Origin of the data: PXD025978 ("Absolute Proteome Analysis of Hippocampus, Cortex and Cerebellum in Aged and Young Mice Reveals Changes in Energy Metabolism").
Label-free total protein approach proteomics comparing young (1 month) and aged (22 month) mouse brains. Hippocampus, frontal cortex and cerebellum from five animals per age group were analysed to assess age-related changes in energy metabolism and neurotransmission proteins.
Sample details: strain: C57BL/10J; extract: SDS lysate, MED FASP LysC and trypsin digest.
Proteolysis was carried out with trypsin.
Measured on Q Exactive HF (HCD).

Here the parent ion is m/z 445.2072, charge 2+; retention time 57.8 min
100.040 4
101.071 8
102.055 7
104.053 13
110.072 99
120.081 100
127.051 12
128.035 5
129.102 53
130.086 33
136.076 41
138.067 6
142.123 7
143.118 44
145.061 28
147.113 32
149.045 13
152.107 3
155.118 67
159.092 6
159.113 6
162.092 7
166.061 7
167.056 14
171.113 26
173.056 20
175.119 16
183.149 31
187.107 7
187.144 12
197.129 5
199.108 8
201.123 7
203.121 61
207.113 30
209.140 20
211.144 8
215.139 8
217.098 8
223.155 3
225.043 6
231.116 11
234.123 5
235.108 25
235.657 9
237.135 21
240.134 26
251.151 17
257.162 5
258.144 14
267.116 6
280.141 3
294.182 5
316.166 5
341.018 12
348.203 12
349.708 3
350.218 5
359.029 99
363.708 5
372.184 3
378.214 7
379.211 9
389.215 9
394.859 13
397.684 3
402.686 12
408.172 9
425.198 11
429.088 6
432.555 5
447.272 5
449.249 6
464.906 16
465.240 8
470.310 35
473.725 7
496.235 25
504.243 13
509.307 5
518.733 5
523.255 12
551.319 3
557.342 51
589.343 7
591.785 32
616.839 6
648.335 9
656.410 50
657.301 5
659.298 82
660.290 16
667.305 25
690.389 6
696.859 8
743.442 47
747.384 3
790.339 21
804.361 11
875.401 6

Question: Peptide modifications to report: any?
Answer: No, none to report.

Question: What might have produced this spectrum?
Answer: VMYAFCR - high

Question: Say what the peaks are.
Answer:
- 175.119: y_1
- 425.198: y_3
- 496.235: y_4
- 659.298: y_5
- 790.339: y_6
- 231.116: b_2
- 408.172: y_3-NH3
- 203.121: a_2
- 104.053: immonium M
- 120.081: immonium F
- 136.076: immonium Y